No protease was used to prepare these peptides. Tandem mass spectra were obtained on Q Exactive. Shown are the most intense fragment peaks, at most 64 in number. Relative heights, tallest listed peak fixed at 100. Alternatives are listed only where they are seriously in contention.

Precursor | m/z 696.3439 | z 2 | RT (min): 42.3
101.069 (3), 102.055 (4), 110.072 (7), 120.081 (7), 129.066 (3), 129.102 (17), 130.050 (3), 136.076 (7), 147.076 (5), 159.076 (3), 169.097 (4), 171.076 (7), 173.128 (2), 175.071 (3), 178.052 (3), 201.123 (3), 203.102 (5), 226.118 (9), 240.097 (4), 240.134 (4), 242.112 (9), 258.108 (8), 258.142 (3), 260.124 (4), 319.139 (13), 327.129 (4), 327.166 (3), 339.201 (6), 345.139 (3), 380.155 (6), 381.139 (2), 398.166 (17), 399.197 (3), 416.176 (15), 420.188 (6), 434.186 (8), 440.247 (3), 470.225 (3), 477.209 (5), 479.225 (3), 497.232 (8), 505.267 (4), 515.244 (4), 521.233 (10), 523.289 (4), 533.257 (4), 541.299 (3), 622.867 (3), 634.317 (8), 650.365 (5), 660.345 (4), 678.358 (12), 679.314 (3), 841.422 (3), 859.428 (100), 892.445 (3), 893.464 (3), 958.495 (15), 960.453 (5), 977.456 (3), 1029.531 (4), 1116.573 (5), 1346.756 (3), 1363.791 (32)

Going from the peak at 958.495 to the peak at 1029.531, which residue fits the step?
The peaks are 71.036 apart, matching alanine (A) with residue mass 71.037.

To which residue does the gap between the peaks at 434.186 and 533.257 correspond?
The spacing of 99.071 matches valine (V), whose residue mass is 99.068.

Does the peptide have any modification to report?
None to report.

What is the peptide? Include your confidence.
SSTSAVPQITTHY
Certainty: high

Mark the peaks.
Q immonium = 101.07 | H immonium = 110.07 | Y immonium = 136.08 | a2 = 147.08 | SA internal = 159.08 | b2 = 175.07 | TT internal = 203.10 | PQ internal = 226.12 | SAV-H2O internal = 240.13 | TSA-H2O internal = 242.11 | b3-H2O = 258.11 | SAV internal = 258.14 | TSA internal = 260.12 | y2 = 319.14 | PQI internal = 339.20 | b4-H2O = 345.14 | b5-H2O = 416.18 | y3 = 420.19 | b5 = 434.19 | PQIT internal = 440.25 | b6-H2O = 515.24 | y4 = 521.23 | b6 = 533.26 | PQITT internal = 541.30 | y5 = 634.32 | PQITTH internal = 678.36 | y7-H2O = 841.42 | y7 = 859.43 | y8 = 958.50 | y9 = 1029.53 | y10 = 1116.57

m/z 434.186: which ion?
The identity of the m/z 434.186 peak is b5: the first 5 residues (SSTSA), charge 1+.

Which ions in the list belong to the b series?
b2, b5 and b6.

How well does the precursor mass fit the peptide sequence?
By calculation the m/z is 696.3437, which means an error of +0.3 ppm.